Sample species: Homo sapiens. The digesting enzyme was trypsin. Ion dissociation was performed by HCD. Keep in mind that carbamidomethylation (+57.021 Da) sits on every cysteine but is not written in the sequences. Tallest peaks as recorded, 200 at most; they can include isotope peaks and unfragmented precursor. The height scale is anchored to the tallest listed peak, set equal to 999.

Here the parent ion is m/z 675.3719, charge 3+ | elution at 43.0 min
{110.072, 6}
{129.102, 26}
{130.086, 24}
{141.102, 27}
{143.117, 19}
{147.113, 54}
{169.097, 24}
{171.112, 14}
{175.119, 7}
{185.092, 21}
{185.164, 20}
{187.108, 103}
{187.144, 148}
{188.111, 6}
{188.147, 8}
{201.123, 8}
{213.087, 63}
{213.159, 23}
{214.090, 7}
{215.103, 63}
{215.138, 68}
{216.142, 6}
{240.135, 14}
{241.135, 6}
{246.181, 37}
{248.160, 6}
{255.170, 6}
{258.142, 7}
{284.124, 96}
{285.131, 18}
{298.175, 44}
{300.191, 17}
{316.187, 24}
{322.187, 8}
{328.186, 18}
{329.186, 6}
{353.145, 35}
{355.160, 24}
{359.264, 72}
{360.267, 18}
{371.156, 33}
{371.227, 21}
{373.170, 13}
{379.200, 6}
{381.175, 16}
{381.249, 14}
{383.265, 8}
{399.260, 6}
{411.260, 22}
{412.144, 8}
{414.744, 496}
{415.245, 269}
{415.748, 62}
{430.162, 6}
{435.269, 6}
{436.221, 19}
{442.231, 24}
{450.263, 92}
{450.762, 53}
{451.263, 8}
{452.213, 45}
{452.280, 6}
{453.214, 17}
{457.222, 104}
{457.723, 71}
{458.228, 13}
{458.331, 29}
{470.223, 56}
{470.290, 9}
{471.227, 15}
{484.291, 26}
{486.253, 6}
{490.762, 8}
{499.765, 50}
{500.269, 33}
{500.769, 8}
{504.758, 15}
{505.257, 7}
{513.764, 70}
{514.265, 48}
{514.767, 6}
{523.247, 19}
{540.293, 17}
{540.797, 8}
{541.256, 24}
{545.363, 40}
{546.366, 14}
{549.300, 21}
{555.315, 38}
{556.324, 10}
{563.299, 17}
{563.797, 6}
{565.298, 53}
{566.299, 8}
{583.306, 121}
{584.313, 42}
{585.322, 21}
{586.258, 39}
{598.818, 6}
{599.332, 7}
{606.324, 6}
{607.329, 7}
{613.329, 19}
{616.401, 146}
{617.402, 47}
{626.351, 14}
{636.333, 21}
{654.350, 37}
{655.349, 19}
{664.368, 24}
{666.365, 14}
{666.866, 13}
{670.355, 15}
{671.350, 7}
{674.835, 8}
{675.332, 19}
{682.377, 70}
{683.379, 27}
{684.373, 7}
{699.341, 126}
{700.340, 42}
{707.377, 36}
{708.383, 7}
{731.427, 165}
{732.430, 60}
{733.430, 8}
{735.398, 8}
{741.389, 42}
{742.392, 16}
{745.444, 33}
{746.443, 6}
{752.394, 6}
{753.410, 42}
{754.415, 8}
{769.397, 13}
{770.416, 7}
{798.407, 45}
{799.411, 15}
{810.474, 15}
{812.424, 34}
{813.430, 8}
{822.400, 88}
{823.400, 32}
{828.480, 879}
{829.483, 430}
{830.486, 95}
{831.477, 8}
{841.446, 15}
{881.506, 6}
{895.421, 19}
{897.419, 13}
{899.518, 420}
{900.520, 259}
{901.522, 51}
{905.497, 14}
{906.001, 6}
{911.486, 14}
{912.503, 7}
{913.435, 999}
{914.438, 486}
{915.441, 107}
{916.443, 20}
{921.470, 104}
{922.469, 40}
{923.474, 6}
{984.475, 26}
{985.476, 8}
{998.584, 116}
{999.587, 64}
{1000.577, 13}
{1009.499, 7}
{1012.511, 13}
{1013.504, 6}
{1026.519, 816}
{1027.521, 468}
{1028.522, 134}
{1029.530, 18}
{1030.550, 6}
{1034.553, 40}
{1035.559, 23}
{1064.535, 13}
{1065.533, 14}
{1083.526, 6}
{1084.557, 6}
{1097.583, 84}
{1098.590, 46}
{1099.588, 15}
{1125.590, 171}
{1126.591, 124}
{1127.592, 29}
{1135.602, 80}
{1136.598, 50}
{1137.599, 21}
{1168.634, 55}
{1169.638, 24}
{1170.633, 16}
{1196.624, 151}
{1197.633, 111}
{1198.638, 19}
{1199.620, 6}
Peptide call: DVIREGAGDLVAPDASVLVK 99%
Chemical formula: C88H150N24O30
Calculated mass: 2023.0950 Da
Error: -0.5 ppm
Intensity explained: 79%
Cleavages seen: 18 of 19
Protein's organism: Homo sapiens
Order taken from the database: D1-V2
Assigned peaks:
ion	m/z
b9	913.435
y8	828.480
b10	1026.519
y8²⁺	414.744
b9 isotope	914.438
b10 isotope	1027.521
y8 isotope	829.483
y9	899.518
y8²⁺ isotope	415.245
y9 isotope	900.520
b11	1125.590
y7	731.427
b12	1196.624
y6	616.401
b10 2nd isotope	1028.522
b11 isotope	1126.591
PDASVL internal	583.306
y10	998.584
b12 isotope	1197.633
b9 2nd isotope	915.441
b9²⁺	457.222
a2	187.108
APD internal	284.124
y8 2nd isotope	830.486
y9²⁺	450.263
y3	359.264
b9²⁺ isotope	457.723
b10²⁺	513.764
y10 isotope	999.587
b2	215.103
PD internal	213.087
y8²⁺ 2nd isotope	415.748
y7 isotope	732.430
PDASV internal	470.223
a12	1168.634
y1	147.113
y9²⁺ isotope	450.762
y9 2nd isotope	901.522
b10²⁺ isotope	514.265
y6 isotope	617.402
b8	798.407
b7	741.389
PDASVL internal isotope	584.313
y5	545.363
y2	246.181
PDAS internal	371.156
y4	458.331
b11 2nd isotope	1127.592
AP-CO internal	141.102
b4	484.291
y1-H2O	129.102
APDA internal	355.160
y1-NH3	130.086
a12 isotope	1169.638
AP internal	169.097
VI internal	213.159
ASVL internal	371.227
PD-CO internal	185.092
b9 3rd isotope	916.443
VI-CO internal	185.164
b12 2nd isotope	1198.638
VA-CO internal	143.117
b9-H2O	895.421
b5	613.329
b10 3rd isotope	1029.530
y3 isotope	360.267
b3	328.186
b11²⁺	563.299
a3	300.191
a12 2nd isotope	1170.633
b7 isotope	742.392
PDASV internal isotope	471.227
b8 isotope	799.411
b10-H2O²⁺	504.758
b6	670.355
y8-H2O	810.474
y5 isotope	546.366
VA internal	171.112
LVAP internal	381.249
ASV-H2O internal	240.135
y18²⁺	905.497
DASV internal	373.170
b9²⁺ 2nd isotope	458.228
y7 2nd isotope	733.430
y9²⁺ 2nd isotope	451.263
a8	770.416
b10-H2O²⁺ isotope	505.257
b10-NH3	1009.499
PD internal isotope	214.090
ASV internal	258.142
b12²⁺	598.818
a2 isotope	188.111
b10²⁺ 2nd isotope	514.767
y18²⁺ isotope	906.001
b11²⁺ isotope	563.797
SVLV internal	399.260
y9-H2O	881.506
b3 isotope	329.186